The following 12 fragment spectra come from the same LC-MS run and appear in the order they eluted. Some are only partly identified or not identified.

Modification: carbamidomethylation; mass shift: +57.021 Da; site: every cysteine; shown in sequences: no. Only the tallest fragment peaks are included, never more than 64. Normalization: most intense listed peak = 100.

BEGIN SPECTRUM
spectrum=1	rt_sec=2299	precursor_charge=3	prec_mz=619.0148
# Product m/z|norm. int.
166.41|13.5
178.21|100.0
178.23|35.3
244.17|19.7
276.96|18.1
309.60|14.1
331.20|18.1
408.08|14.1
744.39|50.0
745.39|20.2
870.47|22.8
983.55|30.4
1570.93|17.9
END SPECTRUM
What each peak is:
- y2 +PK, 244.17
- y3 +S, 331.20
- y7, 744.39
- b6, 870.47
- b7 +L, 983.55
Top candidate: K[GG]KQIEELKGQEVSPK
P(correct): 55%
Other contenders: KK[GG]QIEELKGQEVSPK (confidence 35%)
Same sequence; the site is what is uncertain.

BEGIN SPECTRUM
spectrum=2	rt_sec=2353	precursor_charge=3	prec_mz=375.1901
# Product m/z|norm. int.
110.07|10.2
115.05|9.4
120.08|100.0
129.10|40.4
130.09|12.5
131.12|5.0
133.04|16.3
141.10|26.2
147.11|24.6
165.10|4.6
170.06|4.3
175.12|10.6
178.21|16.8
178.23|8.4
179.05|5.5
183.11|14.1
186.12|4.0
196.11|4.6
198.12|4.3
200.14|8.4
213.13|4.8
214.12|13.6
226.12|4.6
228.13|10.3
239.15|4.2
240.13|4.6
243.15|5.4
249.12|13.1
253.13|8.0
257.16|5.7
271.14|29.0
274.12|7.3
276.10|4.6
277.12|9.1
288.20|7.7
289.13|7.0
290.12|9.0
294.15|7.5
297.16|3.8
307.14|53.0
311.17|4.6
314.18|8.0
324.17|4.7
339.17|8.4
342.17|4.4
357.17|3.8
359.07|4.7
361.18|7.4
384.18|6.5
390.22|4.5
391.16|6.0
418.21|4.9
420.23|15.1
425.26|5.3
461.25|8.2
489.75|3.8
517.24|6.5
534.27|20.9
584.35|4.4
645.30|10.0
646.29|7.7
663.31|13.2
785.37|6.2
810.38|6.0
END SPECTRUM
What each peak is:
- y1 +K, 147.11
- y2 +C, 307.14
- y3 +L, 420.23
- y4 +N, 534.27
- y5 +E, 663.31
- y6 +F, 810.38
- b2 +AK[GG], 314.18
- b3 +F, 461.25
- y1-H2O, 129.10
- y1-NH3, 130.09
- y2-H2O, 289.13
- y2-NH3, 290.12
- y4-NH3, 517.24
- y5-H2O, 645.30
- b2-NH3, 297.16
- internal NL-CO, 200.14
- internal NL, 228.13
- internal FE-CO, 249.12
- internal LC, 274.12
- internal FE, 277.12
- internal ENL-H2O, 339.17
- internal ENL, 357.17
- internal FEN, 391.16
- immonium F, 120.08
- immonium C(cam), 133.04
Top candidate: AK[GG]FENLCK
P(correct): 99%
Other contenders: none found
Mass error: -0.6 ppm
Cleavages seen: 6 of 7

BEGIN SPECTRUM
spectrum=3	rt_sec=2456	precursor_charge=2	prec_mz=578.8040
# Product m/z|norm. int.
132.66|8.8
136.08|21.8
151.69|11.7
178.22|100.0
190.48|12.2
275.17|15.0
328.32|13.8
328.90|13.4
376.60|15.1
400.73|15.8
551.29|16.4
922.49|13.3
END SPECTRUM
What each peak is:
- y2 +QK, 275.17
- y4 +FE, 551.29
- immonium Y, 136.08
Top candidate: YSK[GG]IFEQK
P(correct): 90%
Other contenders: none found
Mass error: +0.9 ppm
Cleavages seen: 2 of 7

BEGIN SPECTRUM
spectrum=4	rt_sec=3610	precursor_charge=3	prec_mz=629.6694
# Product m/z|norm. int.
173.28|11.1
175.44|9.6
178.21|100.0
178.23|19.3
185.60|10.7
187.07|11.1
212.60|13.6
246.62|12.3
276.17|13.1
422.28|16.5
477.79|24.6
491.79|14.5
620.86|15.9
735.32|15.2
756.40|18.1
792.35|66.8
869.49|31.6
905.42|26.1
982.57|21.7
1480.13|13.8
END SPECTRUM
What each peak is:
- y2 +TR, 276.17
- y6, 735.32
- y7 +G, 792.35
- b5, 756.40
- b6 +L, 869.49
- b7 +L, 982.57
- b7++, 491.79
Top candidate: RK[GG]EIDLLLGQTDDTR
P(correct): 90%
Other contenders: none found
Mass error: +0.3 ppm
Cleavages seen: 6 of 14

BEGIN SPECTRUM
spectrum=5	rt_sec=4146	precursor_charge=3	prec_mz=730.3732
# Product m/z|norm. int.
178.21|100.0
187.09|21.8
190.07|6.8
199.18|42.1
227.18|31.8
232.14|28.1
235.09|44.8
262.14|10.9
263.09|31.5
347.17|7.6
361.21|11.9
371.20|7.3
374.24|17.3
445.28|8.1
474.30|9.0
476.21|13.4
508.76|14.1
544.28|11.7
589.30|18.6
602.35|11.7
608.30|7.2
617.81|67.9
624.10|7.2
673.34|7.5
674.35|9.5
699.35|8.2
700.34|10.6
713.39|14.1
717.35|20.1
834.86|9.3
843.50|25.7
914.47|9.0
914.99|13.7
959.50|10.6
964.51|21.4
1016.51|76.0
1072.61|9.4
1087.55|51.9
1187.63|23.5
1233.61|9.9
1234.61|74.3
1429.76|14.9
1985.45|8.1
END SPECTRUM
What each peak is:
- y2 +DK, 262.14
- y3 +V, 361.21
- y4 +I, 474.30
- y5 +Q, 602.35
- y7 +LQ, 843.50
- y9 +TQ, 1072.61
- y10 +D, 1187.63
- y11 +K[GG], 1429.76
- y15++, 914.47
- b2 +MM, 263.09
- y6-NH3, 713.39
- a2, 235.09
Top candidate: MMVGNNLK[GG]DTQLQQIVDK
P(correct): 99%
Other contenders: none found
Mass error: -0.1 ppm
Cleavages seen: 10 of 17

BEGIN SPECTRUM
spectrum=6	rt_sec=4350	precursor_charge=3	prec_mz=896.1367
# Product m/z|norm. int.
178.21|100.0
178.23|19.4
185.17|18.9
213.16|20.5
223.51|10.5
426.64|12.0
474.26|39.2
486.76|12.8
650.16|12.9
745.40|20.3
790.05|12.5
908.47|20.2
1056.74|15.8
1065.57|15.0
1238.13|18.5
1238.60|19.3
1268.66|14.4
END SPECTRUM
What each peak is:
- y4, 474.26
- y7 +SAI, 745.40
- y8 +Y, 908.47
- b2 +VL, 213.16
- a2, 185.17
Top candidate: VLATETVSHK[GG]ALDADIYSAIPTEK
P(correct): 60%
Other contenders: none of these (confidence 40%)

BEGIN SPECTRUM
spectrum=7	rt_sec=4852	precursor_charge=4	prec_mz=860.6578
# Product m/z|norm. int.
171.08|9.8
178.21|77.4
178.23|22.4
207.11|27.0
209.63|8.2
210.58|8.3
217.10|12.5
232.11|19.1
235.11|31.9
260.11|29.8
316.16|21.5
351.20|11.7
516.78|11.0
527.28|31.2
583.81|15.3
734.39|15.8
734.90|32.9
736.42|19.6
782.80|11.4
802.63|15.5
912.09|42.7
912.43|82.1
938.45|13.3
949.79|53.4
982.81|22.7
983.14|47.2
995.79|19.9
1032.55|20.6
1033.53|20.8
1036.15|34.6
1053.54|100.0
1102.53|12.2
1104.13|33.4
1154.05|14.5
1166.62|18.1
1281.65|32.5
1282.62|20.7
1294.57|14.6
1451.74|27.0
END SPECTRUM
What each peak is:
- y9, 1053.54
- y9++, 527.28
- y10 +I, 1166.62
- y10++, 583.81
- y11 +D, 1281.65
- y23+++, 912.09
- y24+++ +L, 949.79
- y25+++ +V, 982.81
- y26+++ +C, 1036.15
- b2 +FS, 235.11
- b2-H2O, 217.10
- b3-H2O, 316.16
- a2, 207.11
- internal VC-CO, 232.11
- internal VC, 260.11
- y23+++ isotope, 912.43
- y25+++ isotope, 983.14
Top candidate: FSVCVLGDQQHCDEAK[GG]AVDIPHMDIEALK
P(correct): 90%
Other contenders: none found
Mass error: +0.4 ppm
Cleavages seen: 8 of 28

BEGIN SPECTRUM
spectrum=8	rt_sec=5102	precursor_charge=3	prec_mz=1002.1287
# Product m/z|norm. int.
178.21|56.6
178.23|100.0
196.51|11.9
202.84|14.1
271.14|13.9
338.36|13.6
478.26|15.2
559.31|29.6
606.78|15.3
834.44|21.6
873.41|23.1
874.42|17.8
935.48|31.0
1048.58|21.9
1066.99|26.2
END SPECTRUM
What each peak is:
- y5, 559.31
- y7 +FQ, 834.44
- y8 +T, 935.48
- y9 +I, 1048.58
- b7, 873.41
Top candidate: AGEMELK[GG]PFNGEDYTCITFQPDLSK
P(correct): 60%
Other contenders: none of these (confidence 40%)

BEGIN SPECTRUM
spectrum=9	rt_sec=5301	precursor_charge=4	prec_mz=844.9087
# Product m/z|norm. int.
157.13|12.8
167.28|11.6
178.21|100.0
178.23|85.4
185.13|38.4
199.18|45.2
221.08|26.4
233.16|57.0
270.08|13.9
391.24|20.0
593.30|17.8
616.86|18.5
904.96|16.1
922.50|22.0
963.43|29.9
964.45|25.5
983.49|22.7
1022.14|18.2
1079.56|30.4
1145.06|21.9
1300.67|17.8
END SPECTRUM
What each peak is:
- y3 +PFK, 391.24
- y5 +SD, 593.30
- y8 +PFK[GG], 1079.56
- b2 +AL, 185.13
- a2, 157.13
Top candidate: ALLFSNNTQELHPDPFQTEDPFK[GG]SDPFK
P(correct): 60%
Other contenders: none of these (confidence 40%)

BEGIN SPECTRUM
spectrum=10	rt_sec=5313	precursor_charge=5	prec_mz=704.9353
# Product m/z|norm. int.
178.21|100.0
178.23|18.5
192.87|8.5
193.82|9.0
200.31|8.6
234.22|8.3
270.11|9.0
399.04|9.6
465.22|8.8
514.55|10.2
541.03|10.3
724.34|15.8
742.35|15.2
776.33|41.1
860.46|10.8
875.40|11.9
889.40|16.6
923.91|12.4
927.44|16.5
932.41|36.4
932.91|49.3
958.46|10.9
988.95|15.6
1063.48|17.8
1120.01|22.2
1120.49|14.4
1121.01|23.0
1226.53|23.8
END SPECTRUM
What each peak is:
- y6, 776.33
- y7 +V, 875.40
- y9 +ST, 1063.48
- y10 +Y, 1226.53
- y16++, 932.41
- y17++ +L, 988.95
- y19++ +DF, 1120.01
- b7, 742.35
- y16-NH3++, 923.91
- b7-H2O, 724.34
- y16++ isotope, 932.91
Top candidate: HMSVSSIK[GG]QAVDFLSNEGHIYSTVDDDHFK
P(correct): 90%
Other contenders: none found
Mass error: +1.0 ppm
Cleavages seen: 8 of 29

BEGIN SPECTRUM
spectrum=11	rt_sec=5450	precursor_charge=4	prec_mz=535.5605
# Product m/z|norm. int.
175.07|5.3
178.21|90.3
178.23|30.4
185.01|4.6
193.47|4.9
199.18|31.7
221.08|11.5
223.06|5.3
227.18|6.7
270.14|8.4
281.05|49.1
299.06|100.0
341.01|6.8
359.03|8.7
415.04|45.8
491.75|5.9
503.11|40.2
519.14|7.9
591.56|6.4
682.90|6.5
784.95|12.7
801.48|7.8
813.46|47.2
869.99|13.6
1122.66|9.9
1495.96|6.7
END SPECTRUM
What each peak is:
- y7, 801.48
- y10 +LAH, 1122.66
- y11++ +K[GG], 682.90
- y13++ +GF, 784.95
- y14++ +G, 813.46
- y15++ +L, 869.99
- b2 +LL, 227.18
- a2, 199.18
Top candidate: LLSSLGGFK[GG]LAHGLLEELK
P(correct): 90%
Other contenders: none found
Mass error: +1.4 ppm
Cleavages seen: 7 of 18

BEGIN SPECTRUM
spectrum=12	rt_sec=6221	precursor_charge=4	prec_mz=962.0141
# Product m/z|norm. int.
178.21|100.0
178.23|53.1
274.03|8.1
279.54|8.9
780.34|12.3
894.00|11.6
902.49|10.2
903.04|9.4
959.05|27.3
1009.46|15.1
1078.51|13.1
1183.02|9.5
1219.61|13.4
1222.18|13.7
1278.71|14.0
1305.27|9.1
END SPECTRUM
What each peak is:
- y10, 1009.46
- y12 +PL, 1219.61
- b10, 1278.71
- b15++, 902.49
- b16++ +L, 959.05
- b15-NH3++, 894.00
Top candidate: KELK[GG]SHIQSLPDLSLLPNVTGGLAPLPSAGDLFSTD
P(correct): 35%
Other contenders: K[GG]ELKSHIQSLPDLSLLPNVTGGLAPLPSAGDLFSTD (confidence 20%); none of these (confidence 45%)
Same sequence; the site is what is uncertain.

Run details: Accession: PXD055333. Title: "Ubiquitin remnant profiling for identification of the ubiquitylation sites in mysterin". Species: Homo sapiens. The digest was prepared with trypsin. Instrument = Orbitrap Fusion Lumos; fragmentation = HCD.